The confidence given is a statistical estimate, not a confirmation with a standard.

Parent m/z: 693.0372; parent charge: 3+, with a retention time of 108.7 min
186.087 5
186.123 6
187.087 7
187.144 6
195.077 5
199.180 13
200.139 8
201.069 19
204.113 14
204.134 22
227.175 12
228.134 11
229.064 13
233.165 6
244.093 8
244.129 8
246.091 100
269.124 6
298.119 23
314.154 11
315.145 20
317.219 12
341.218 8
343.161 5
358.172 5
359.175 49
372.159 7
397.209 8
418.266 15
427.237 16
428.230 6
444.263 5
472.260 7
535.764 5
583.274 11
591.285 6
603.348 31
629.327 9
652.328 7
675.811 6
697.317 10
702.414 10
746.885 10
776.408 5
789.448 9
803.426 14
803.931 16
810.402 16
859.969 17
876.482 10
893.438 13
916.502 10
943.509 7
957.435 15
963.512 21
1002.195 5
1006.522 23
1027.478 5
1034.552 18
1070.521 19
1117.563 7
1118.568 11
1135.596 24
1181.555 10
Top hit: MNLIINDKTASSSVGQTIGK (99%)
Modifications: none
Precursor mass error: +0.6 ppm
Intensity explained: 59%
Bonds covered: 14 of 19
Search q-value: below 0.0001
Protein's organism: Chlorobaculum tepidum
Precursor neutral mass: 2076.090 Da
Fragment ions: y2 (204.134); y3 (317.219); y4 (418.266); y6 (603.348); y7 (702.414); y8 (789.448); y9 (876.482); y10 (963.512); y11 (1034.552); y12 (1135.596); y15^2 (746.885); y16^2 (803.426); y17^2 (859.969); b2 (246.091); b3 (359.175); b4 (472.260); y2-H2O (186.123); y12-NH3 (1118.568); b2-NH3 (229.064); a4 (444.263); int(GQ) (186.087); int(LI-CO) (199.180); int(NL-CO) (200.139); int(LI) (227.175); int(NL) (228.134); int(DK) (244.129); int(NLI) (341.218); int(IND) (343.161); int(NDK) (358.172); y16^2 isotope (803.931)
Probable co-eluting peptide: WQIM(ox)INGESYK (2+, m/z 692.83): b2 (315.145); y3 (397.209); b3 (428.230); y5 (583.274); y6 (697.317); y7 (810.402); y8 (957.435); y9 (1070.521)

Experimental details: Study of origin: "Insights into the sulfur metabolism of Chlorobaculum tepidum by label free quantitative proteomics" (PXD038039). Species: Chlorobaculum tepidum TLS. The sample: material: whole cell lysate; time: 40 hours post incubation. For digestion, trypsin was used. Dissociation method: HCD.